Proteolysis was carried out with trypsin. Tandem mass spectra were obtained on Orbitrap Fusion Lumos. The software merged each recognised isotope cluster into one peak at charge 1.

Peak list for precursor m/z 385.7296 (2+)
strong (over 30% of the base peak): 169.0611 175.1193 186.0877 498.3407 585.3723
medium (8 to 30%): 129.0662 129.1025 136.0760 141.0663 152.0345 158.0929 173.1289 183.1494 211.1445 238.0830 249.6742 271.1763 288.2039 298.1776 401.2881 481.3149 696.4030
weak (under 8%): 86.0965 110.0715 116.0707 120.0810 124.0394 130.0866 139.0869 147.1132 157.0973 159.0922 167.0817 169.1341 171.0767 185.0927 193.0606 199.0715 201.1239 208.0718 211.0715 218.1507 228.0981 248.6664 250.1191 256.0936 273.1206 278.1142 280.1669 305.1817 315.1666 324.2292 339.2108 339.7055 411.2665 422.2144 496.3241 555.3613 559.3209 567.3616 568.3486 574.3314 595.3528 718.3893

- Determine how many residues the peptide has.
  It contains 7 residues.

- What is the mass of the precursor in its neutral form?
  The m/z less the proton mass (1.00728), all multiplied by 2, is 769.445 Da.

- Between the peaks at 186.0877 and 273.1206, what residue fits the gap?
  That is a gap of 87.0329, so it matches serine (S) (residue mass 87.0320).

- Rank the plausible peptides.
  - GQSPLLR, probability 0.99

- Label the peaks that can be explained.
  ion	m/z
y5	585.37
y4	498.34
y1	175.12
b2-NH3	169.06
b2	186.09
y3	401.29
y4++	249.67
y2	288.20
y2-NH3	271.18
int(PL)	211.14
int(SPL)	298.18
int(PL-CO)	183.15
a2	158.09
y4-NH3	481.31
y6-NH3	696.40
int(SP)	185.09
y5-H2O	567.36
b3	273.12
y5-NH3	568.35
immonium L/I	86.10
int(SP-CO)	157.10
int(SPL-H2O)	280.17
b3-NH3	256.09
int(PLL)	324.23
int(SP-H2O)	167.08

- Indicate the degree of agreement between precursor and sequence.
  The error is 0.0 ppm, given a calculated m/z of 385.7296.

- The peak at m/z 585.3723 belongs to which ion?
  The ion y5 gives the peak at m/z 585.3723; it corresponds to the last 5 residues (SPLLR), charge 1+.